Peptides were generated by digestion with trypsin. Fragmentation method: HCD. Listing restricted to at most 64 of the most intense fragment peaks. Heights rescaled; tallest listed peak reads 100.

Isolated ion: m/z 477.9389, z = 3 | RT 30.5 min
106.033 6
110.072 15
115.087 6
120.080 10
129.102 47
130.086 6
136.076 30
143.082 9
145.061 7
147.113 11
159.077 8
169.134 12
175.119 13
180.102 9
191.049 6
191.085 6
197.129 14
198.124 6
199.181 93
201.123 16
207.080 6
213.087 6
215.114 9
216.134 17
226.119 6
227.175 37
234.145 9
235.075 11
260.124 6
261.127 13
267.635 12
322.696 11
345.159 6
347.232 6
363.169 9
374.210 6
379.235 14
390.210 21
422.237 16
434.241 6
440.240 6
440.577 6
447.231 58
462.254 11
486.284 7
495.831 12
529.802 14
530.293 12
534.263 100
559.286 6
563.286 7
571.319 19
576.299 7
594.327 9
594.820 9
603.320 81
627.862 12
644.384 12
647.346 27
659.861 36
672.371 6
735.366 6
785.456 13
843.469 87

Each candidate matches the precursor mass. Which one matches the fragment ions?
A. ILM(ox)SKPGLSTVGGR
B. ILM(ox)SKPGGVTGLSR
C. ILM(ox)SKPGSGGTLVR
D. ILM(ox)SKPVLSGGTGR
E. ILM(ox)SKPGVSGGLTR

Final answer: D, ILM(ox)SKPVLSGGTGR. Matched b and y ions stand at 10 for A, 9 for B, 9 for C, 15 for D and 9 for E.

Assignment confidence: 99%
Fragment assignments: 145.061 (int SG), 159.077 (int GT), 169.134 (int PV-28), 175.119 (y1), 197.129 (int PV), 198.124 (int SK-18), 199.181 (a2), 201.123 (int LS), 207.080 (int M(ox)S-28), 215.114 (y2-17), 216.134 (int SK), 227.175 (b2), 235.075 (int M(ox)S), 261.127 (int LM(ox)), 267.635 (y6(2+)), 345.159 (int M(ox)SK-18), 363.169 (int M(ox)SK), 374.210 (b3), 390.210 (y4), 422.237 (y9(2+)), 440.240 (y13(3+)), 440.577 (y13(3+) M+1), 447.231 (y5), 486.284 (y10(2+)), 529.802 (y11(2+)), 534.263 (y6), 571.319 (y12-64(2+)), 603.320 (y12(2+)), 627.862 (y13-64(2+)), 647.346 (y7), 659.861 (y13(2+)), 785.456 (b7), 843.469 (y9)